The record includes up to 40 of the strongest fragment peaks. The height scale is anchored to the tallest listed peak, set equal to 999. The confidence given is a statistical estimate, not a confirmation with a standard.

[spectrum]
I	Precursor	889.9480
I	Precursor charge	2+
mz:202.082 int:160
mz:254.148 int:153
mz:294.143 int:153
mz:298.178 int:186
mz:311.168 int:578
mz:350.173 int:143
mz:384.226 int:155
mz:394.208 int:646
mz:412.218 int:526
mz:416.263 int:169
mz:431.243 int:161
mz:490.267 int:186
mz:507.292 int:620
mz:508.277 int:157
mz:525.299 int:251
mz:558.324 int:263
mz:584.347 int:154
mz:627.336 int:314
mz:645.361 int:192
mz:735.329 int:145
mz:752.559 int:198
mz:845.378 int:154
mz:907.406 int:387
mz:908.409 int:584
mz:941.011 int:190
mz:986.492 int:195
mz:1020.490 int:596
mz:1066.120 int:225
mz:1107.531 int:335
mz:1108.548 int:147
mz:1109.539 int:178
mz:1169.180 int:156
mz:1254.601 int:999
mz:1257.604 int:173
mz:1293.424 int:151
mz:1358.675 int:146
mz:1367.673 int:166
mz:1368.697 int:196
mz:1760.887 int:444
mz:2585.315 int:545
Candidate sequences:
* NPVTIFSLATNEMWR: almost certain
Mods: none; Elemental formula: C80H123N21O23S; Precursor mass error: -0.4 ppm; Intensity explained: 55%; Neutral mass: 1777.881 Da; Residues whose order the peaks leave open: N1-V3, A9-T10, N11-R15
Interpreted peaks:
294.143 b3-NH3
298.178 internal PVT
311.168 b3
384.226 a4
394.208 b4-H2O
412.218 b4
507.292 b5-H2O
508.277 b5-NH3
525.299 b5
558.324 internal PVTIF
645.361 internal PVTIFS
735.329 y5
907.406 y7
1020.490 y8
1107.531 y9
1254.601 y10
1367.673 y11

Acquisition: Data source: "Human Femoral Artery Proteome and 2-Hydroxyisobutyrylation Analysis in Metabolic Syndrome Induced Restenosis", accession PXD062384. Sample: Homo sapiens. The protease here was trypsin. Spectra were acquired on timsTOF Pro. Fragment m/z values are singly charged equivalents where a charge could be assigned, and as recorded otherwise.